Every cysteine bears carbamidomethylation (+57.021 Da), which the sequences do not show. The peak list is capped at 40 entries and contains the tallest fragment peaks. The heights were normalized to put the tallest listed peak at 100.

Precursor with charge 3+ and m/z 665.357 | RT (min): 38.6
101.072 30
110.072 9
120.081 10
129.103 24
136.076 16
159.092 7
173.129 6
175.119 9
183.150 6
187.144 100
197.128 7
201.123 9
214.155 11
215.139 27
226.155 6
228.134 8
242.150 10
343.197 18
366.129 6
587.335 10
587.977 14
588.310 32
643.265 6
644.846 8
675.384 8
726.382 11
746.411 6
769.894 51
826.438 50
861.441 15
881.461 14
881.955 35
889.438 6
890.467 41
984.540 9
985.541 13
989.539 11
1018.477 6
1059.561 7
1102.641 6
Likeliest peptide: TLQISYDALKDENSKLR (confident)
Chemical formula: C86H144N24O30
Calculated monoisotopic mass: 1993.0480 Da
Intensity explained: 74%
Source protein: Endosome-associated-trafficking regulator 1 (ENTR1, Q96C92)
Residues: 266-282
Order not fixed by the main ion series: T1-L2, A8-L9, E12-L16
What each peak is:
101.072 30 immonium Q
110.072 9 unknown
120.081 10 unknown
129.103 24 unknown
136.076 16 immonium Y
159.092 7 unknown
173.129 6 internal IS-CO
175.119 9 y1
183.150 6 unknown
187.144 100 a2
197.128 7 b2-H2O
201.123 9 internal IS
214.155 11 internal LQ-CO
215.139 27 b2
226.155 6 unknown
228.134 8 unknown
242.150 10 internal LQ
343.197 18 b3
366.129 6 internal SYD
587.335 10 y10++
587.977 14 unknown
588.310 32 unknown
643.265 6 unknown
644.846 8 y11++
675.384 8 unknown
726.382 11 y12++
746.411 6 y6
769.894 51 y13++
826.438 50 y14++
861.441 15 y7
881.461 14 y15-H2O++
881.955 35 y15-NH3++
889.438 6 unknown
890.467 41 y15++
984.540 9 unknown
985.541 13 unknown
989.539 11 y8
1018.477 6 unknown
1059.561 7 unknown
1102.641 6 unknown

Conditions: The sample under study is from Homo sapiens. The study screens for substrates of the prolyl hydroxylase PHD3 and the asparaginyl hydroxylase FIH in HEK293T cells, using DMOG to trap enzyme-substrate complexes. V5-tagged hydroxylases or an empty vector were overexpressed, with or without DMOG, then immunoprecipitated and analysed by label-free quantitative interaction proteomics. Sample conditions: strain: HEK293T; medium: DMEM with 10% fetal calf serum and 2 mM glutamine; method: Q Exactive, HCD, label-free. Cleaved with trypsin. Spectra were acquired by HCD fragmentation.